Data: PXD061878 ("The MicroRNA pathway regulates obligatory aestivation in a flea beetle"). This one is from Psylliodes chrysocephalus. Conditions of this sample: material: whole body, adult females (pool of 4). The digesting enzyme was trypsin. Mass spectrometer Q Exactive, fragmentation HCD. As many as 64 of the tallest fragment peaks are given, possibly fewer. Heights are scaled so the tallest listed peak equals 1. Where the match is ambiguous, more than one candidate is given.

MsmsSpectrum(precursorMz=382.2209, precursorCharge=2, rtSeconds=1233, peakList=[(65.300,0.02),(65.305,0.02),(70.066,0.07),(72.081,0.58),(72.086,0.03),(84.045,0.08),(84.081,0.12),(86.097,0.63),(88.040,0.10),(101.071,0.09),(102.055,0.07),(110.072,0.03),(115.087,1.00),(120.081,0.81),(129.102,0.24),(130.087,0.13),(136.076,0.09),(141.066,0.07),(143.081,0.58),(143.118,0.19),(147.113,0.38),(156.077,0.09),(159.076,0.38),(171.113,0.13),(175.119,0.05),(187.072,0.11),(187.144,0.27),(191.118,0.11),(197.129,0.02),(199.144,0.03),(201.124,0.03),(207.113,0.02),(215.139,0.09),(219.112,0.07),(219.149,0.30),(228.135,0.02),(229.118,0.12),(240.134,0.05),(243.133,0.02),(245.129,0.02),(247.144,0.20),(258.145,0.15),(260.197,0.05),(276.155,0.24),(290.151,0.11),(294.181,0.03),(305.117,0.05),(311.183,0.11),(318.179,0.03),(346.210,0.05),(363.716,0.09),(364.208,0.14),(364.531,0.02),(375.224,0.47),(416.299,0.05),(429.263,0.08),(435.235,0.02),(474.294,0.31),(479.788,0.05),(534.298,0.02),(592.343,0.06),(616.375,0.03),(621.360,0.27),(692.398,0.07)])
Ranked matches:
1. AAFVVEK, probability 0.99
PTMs: none
Intensity explained: 67%
Cleavages seen: 6 of 6
Source protein: Prohibitin (PSYICH_LOCUS3127, A0A9P0CH14)
Organism: Psylliodes chrysocephalus
Measured neutral mass: 762.427 Da
Stretches of unproven order: none
What each peak is:
72.081 → imm(V)
84.045 → imm(E-H2O)
84.081 → imm(K-NH3)
102.055 → imm(E)
115.087 → a2
120.081 → imm(F)
129.102 → y1-H2O
130.087 → y1-NH3
143.081 → b2
147.113 → y1
191.118 → internal AF-CO
199.144 → internal VV
201.124 → internal VE-CO
219.112 → internal AF
219.149 → internal FV-CO
229.118 → internal VE
247.144 → internal FV
258.145 → y2-H2O
276.155 → y2
290.151 → b3
311.183 → y5^2+
318.179 → internal AFV
346.210 → internal FVV
375.224 → y3
474.294 → y4
621.360 → y5
692.398 → y6